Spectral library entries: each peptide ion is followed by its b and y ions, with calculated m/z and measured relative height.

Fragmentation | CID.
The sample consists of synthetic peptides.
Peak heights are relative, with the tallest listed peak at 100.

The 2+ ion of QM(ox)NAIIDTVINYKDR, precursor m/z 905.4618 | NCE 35
[276.10, 1%] [b2],[290.15, 7%] [y2]
[390.14, 1%] [b3],[418.24, 11%] [y3]
[454.25, 2%] [y7++],[461.18, 6%] [b4]
[562.29, 2%] [y9++],[574.27, 17%] [b5]
[581.30, 21%] [y4],[618.83, 5%] [y10++]
[675.37, 9%] [y11++],[687.35, 15%] [b6]
[695.35, 40%] [y5],[710.89, 7%] [y12++]
[767.91, 9%] [y13++],[802.38, 27%] [b7]
[808.43, 47%] [y6],[818.41, 6%] [b14++]
[841.43, 50%] [y14++],[907.50, 2%] [y7]
[1002.49, 7%] [b9],[1008.55, 100%] [y8]
[1115.58, 5%] [b10],[1123.57, 83%] [y9]
[1229.62, 2%] [b11],[1236.66, 99%] [y10]
[1349.74, 34%] [y11],[1392.68, 3%] [b12]
[1420.78, 8%] [y12],[1520.78, 2%] [b13]
[1534.82, 9%] [y13],[1635.80, 5%] [b14]
[1681.86, 1%] [y14]

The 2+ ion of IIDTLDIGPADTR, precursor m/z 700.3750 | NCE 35
[227.18, 2%] [b2],[276.17, 3%] [y2]
[342.20, 4%] [b3],[365.20, 1%] [y7++]
[391.19, 3%] [y3],[443.25, 9%] [b4]
[462.23, 1%] [y4],[479.25, 1%] [y9++]
[556.33, 14%] [b5],[559.28, 42%] [y5]
[587.29, 4%] [y11++],[616.30, 100%] [y6]
[643.83, 3%] [y12++],[671.36, 31%] [b6]
[729.39, 19%] [y7],[784.45, 44%] [b7]
[841.47, 24%] [b8],[844.42, 44%] [y8]
[938.52, 1%] [b9],[957.50, 8%] [y9]
[1009.56, 3%] [b10],[1058.55, 6%] [y10]
[1124.58, 4%] [b11],[1173.57, 16%] [y11]
[1225.63, 1%] [b12],[1286.66, 1%] [y12]

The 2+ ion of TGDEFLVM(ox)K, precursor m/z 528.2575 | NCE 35
[159.08, 10%] [b2],[274.10, 35%] [b3]
[294.15, 53%] [y2],[327.19, 1%] [y5++]
[391.71, 1%] [y6++],[393.22, 67%] [y3]
[403.15, 42%] [b4],[449.22, 12%] [y7++]
[477.73, 9%] [y8++],[506.30, 81%] [y4]
[550.21, 24%] [b5],[653.37, 100%] [y5]
[663.30, 27%] [b6],[762.37, 28%] [b7]
[782.41, 55%] [y6],[897.44, 66%] [y7]
[909.40, 24%] [b8],[954.46, 15%] [y8]

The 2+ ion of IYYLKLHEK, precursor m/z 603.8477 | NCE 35
[276.16, 9%] [y2],[277.15, 33%] [b2]
[327.70, 1%] [y5++],[341.20, 1%] [b5++]
[384.24, 2%] [y6++],[413.21, 17%] [y3]
[440.22, 34%] [b3],[465.77, 81%] [y7++]
[466.27, 81%] [b7++],[526.30, 39%] [y4]
[530.79, 8%] [b8++],[547.31, 71%] [y8++]
[553.30, 10%] [b4],[654.39, 46%] [y5]
[681.40, 5%] [b5],[767.48, 48%] [y6]
[794.48, 14%] [b6],[930.54, 100%] [y7]
[931.54, 65%] [b7],[1060.58, 20%] [b8]
[1093.60, 8%] [y8]

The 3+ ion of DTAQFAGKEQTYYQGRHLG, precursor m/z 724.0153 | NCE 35
[217.08, 2%] [b2],[270.16, 9%] [y5++]
[288.12, 2%] [b3],[326.18, 3%] [y3]
[334.19, 2%] [y6++],[410.20, 1%] [b8++]
[415.72, 6%] [y7++],[416.18, 8%] [b4]
[474.72, 1%] [b9++],[482.28, 3%] [y4]
[497.25, 4%] [y8++],[538.75, 1%] [b10++]
[539.30, 28%] [y5],[547.77, 5%] [y9++]
[563.25, 8%] [b5],[589.28, 10%] [b11++]
[611.80, 5%] [y10++],[634.28, 7%] [b6]
[667.36, 25%] [y6],[676.32, 8%] [y11++]
[740.37, 4%] [y12++],[752.34, 3%] [b13++]
[768.88, 44%] [y13++],[804.40, 71%] [y14++]
[816.37, 1%] [b14++],[819.40, 2%] [b8]
[830.43, 34%] [y7],[877.93, 100%] [y15++]
[922.93, 21%] [b16++],[941.96, 27%] [y16++]
[948.44, 5%] [b9],[977.48, 34%] [y17++]
[991.46, 69%] [b17++],[993.49, 13%] [y8]
[1076.50, 4%] [b10],[1094.54, 4%] [y9]
[1177.55, 5%] [b11],[1222.60, 2%] [y10]
[1340.61, 3%] [b12],[1351.64, 1%] [y11]
[1503.68, 1%] [b13],[1631.73, 1%] [b14]